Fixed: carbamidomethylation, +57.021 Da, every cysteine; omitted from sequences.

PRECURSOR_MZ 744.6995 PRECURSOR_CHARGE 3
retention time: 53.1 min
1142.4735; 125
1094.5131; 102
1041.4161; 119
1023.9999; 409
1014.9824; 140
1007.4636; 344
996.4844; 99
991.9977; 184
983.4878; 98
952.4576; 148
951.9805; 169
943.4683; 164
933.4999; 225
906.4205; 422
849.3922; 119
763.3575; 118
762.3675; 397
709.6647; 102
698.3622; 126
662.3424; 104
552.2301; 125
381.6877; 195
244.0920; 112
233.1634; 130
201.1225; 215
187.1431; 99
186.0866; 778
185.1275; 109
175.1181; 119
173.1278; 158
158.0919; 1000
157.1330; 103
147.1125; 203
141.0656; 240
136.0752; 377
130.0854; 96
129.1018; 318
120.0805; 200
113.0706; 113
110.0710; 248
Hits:
1. NAGSGLLSHSSTLTGSPIM[Oxidation]EEK (prob. 90%)
Monoisotopic mass: 2231.0740 Da
Mass error: +1.2 ppm
Cleavages seen: 8 of 21
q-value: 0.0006
From protein: Angiomotin (AMOT, Q4VCS5)
Neutral mass: 2231.077 Da
Stretches of unproven order: N1-A2, G3-S4, G5-L13, P17-I18, M19-E21
Peak labels: 110.0710 [H immonium]; 129.1018 [y1-H2O+]; 130.0854 [y1-NH3+]; 147.1125 [y1+]; 158.0919 [a2+]; 173.1278 [internal-LS-CO]; 186.0866 [b2+]; 201.1225 [internal-LS]; 381.6877 [y6++]; 552.2301 [y4+]; 762.3675 [y6+]; 849.3922 [y7+]; 906.4205 [y8+]; 943.4683 [y18-NH3++]; 951.9805 [y18++]; 991.9977 [y20-CH4SO++]; 1007.4636 [y9+]; 1023.9999 [y20++]; 1094.5131 [b12-H2O+]

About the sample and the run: Source organism: Homo sapiens. Sample conditions: material: cells; treatment: bait: FLAG-S-USP46; extract: tandem affinity purification (anti-FLAG then S-protein). Protein digestion was performed with trypsin. Instrument: Q Exactive; fragmentation: HCD.